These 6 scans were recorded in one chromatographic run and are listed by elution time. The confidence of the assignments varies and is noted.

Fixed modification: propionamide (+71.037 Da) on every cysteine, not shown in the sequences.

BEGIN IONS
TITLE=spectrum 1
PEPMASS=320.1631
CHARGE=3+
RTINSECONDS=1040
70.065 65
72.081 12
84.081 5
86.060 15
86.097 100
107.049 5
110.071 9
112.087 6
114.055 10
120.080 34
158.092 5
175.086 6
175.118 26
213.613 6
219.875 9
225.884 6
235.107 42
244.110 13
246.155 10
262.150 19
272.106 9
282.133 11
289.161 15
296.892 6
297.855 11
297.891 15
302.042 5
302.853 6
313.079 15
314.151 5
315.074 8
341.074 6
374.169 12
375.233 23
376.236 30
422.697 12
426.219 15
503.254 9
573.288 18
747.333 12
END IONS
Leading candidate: LPCFHGGR isolated at M+1
Match probability: 99%
Fragment assignments: 86.097: immonium L/I, 70.065: immonium P, 120.080: immonium F, 175.118: y1+, 573.288: y5+, 426.219: y4+, 289.161: y3+, 244.110: PC-CO internal, 747.333: y6+, 374.169: y6++, 422.697: y7++, 282.133: y7+++, 110.071: immonium H, 272.106: PC internal, 112.087: immonium R-NH3, 213.613: y4++, 158.092: y1-NH3+, 314.151: precursor-NH3+++

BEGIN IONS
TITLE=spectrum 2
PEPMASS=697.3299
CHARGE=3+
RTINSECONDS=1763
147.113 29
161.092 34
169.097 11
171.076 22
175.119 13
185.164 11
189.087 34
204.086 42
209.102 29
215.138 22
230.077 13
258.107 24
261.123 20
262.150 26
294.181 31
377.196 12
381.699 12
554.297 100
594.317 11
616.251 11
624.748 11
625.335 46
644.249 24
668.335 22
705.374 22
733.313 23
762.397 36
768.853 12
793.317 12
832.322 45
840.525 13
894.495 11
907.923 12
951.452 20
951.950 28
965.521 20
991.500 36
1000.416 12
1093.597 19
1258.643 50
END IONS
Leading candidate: STSSSCHAPAVTQHAPYFK
Match probability: 99%
Fragment assignments: 554.297: y4+, 625.335: y5+, 832.322: b8+, 762.397: y6+, 991.500: y8+, 189.087: b2+, 161.092: a2+, 294.181: y2+, 147.113: y1+, 209.102: HA internal, 951.950: y17++ iso1, 258.107: b3-H2O+, 171.076: b2-H2O+, 951.452: y17++, 261.123: PY internal, 1000.416: b10+, 377.196: HAPA internal, 768.853: b15++, 381.699: y6++, 169.097: AP internal

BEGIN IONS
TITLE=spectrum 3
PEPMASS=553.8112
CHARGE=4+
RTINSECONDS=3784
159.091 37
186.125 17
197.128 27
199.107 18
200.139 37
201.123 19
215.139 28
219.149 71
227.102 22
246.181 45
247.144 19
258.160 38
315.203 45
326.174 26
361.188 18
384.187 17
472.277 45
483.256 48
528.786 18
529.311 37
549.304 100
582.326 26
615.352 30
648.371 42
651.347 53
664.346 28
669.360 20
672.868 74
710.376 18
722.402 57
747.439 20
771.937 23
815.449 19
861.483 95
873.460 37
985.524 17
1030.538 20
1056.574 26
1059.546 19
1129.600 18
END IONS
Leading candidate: VPTANVSVVDLTCRLEKPAK isolated at M+1
Match probability: 90%
Fragment assignments: 549.304: precursor-NH3++++, 672.868: y11++, 722.402: y12++, 651.347: b7-H2O+, 483.256: b5+, 315.203: y3+, 200.139: y2-H2O+, 615.352: y10++, 215.139: LT internal, 664.346: y11-NH3++, 197.128: b2+, 582.326: b6+, 1056.574: y19++, 771.937: y13++, 669.360: b7+, 815.449: y14++, 201.123: y2-NH3+, 199.107: PT internal, 384.187: PTAN internal

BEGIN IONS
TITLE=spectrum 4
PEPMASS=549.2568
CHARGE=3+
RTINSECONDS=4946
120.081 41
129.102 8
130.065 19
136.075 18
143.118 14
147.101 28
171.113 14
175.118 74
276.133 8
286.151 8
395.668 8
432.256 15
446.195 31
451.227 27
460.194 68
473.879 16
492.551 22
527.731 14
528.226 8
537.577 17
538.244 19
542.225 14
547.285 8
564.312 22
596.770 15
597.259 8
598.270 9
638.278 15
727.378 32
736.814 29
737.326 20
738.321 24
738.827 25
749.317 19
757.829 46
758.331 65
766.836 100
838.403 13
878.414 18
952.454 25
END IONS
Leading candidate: LGGPEAGLGEYLFER, carrying a calcium ion in place of two protons (+37.947 Da) at an undetermined site
Match probability: 90%
Fragment assignments: 766.836: y14++, 175.118: y1+, 758.331: y14-NH3++, 757.829: y14-H2O++, 120.081: immonium F, 727.378: y5+, 451.227: y3+, 738.827: y13++ iso1, 738.321: y13++, 492.551: y13+++, 564.312: y4+, 136.075: immonium Y, 596.770: y10++, 171.113: b2+, 143.118: a2+, 547.285: y4-NH3+, 286.151: y2-H2O+

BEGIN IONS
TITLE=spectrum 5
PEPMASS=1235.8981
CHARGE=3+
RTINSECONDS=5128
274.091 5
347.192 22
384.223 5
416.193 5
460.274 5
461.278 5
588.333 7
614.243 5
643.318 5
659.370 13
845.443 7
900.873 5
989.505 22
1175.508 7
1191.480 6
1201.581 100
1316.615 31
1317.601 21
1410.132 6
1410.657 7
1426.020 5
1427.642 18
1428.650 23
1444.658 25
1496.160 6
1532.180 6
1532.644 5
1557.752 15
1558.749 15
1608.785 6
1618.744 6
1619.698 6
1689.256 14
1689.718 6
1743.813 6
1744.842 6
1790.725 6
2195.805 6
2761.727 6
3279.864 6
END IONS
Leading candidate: MVVGGAQAGDAGTYHCTAAEWIQDPDGSWAQIAEK isolated at M+1
Match probability: 90%
Fragment assignments: 1201.581: y11+, 1316.615: y12+, 1444.658: y13+, 1428.650: y13-NH3+ iso1, 347.192: y3+, 989.505: y9+, 1427.642: y13-NH3+, 1558.749: y14+ iso1, 1557.752: y14+, 659.370: y6+, 845.443: y7+, 588.333: y5+, 1743.813: y15+, 1410.132: y25++, 1496.160: y27++, 460.274: y4+, 643.318: b7+, 384.223: AQIA internal

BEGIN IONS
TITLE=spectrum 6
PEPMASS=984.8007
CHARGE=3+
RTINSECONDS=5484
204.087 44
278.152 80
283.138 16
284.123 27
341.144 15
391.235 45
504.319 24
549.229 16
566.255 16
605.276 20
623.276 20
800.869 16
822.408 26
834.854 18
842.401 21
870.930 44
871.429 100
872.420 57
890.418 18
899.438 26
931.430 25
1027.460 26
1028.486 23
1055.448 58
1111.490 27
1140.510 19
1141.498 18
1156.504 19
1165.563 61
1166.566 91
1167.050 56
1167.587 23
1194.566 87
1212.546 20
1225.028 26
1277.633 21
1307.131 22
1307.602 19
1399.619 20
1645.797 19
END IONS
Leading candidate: GPEGPQGPP[+15.9949]GHQGPPGPDECEILDIIMK
Match probability: 35%
Fragment assignments: 278.152: y2+, 1165.563: y21++, 391.235: y3+, 870.930: y15++, 284.123: b3+, 1027.460: b11+, 822.408: y14++, 899.438: y16++, 1225.028: b24++, 504.319: y4+, 1277.633: y10+, 623.276: b7+, 1212.546: b13+, 890.418: y25+++, 566.255: b6+, 549.229: b6-NH3+, 283.138: GPQ internal, 341.144: b4+

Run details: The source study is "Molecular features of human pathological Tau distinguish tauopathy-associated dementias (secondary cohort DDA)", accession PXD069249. Sample origin: Homo sapiens. Brain homogenised, sarkosyl-insoluble fraction isolated, FASP digestion with trypsin, C18 desalting; nanoLC (120 min gradient, C18) on Q Exactive, label-free DDA with HCD. The sample: material: brain tissue, Brodmann area 39; extract: sarkosyl-insoluble fraction; clinical group: Pick's disease. Digested with trypsin. Spectra from Q Exactive HF, fragmentation method HCD.